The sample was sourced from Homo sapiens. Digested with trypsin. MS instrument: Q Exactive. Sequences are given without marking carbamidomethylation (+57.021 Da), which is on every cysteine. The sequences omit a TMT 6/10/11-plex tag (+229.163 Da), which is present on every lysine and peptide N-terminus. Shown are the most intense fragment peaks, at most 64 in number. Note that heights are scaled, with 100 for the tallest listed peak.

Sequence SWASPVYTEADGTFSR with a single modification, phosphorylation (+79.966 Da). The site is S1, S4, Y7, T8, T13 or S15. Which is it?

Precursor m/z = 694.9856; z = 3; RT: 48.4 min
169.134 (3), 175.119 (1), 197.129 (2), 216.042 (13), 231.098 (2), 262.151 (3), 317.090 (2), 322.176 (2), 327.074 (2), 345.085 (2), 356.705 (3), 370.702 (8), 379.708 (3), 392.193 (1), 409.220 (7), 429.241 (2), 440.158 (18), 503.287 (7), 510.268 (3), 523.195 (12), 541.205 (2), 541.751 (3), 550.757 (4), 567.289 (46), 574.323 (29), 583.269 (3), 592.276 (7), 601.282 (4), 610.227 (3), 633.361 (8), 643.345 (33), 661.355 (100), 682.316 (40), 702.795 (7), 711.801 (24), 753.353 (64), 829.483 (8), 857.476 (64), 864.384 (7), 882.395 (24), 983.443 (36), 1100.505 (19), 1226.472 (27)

A fit to y9 at 983.443 and b7 at 1100.505 is obtained with Y7 and not with T8. Placement on Y7 fits b4 at 661.355, b6 at 857.476 and y10 at 1226.472; placement on S4 does not. Fits Y7, not S1: b3 at 574.323, b4 at 661.355 and b6 at 857.476. Result: site Y7, SWASPVY[+79.9663]TEADGTFSR.

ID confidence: 0.99
Peak assignments:
169.134,internal PV-28
175.119,y1
197.129,internal PV
216.042,immonium Y(ph)
231.098,internal TE
262.151,y2
317.090,internal Y[+79.9663]T-28
327.074,internal Y[+79.9663]T-18
345.085,internal Y[+79.9663]T
392.193,y3-17
409.220,y3
440.158,internal PVY[+79.9663]
503.287,b2
510.268,y4
541.205,internal PVY[+79.9663]T
567.289,y5
574.323,b3
633.361,a4
643.345,b4-18
661.355,b4
682.316,y6
702.795,y12-18^2+
711.801,y12^2+
753.353,y7
829.483,a6
857.476,b6
864.384,y8-18
882.395,y8
983.443,y9
1100.505,b7
1226.472,y10